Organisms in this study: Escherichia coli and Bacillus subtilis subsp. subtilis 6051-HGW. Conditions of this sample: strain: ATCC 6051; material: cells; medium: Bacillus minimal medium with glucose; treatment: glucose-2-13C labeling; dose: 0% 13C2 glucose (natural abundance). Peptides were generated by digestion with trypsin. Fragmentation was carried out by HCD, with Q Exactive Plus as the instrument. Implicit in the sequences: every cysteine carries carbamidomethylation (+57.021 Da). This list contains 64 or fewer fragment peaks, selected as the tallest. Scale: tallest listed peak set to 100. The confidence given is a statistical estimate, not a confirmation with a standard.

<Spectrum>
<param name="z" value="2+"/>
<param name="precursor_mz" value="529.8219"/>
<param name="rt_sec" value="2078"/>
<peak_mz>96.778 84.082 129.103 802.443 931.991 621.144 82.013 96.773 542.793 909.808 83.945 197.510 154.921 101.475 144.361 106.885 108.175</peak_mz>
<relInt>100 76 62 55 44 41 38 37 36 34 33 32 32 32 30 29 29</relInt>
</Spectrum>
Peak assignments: 802.443 y8; 129.103 y1-H2O; 84.082 immonium K-NH3
Top hit: KKPIGSGPFK
Conf.: uncertain
Competing matches: none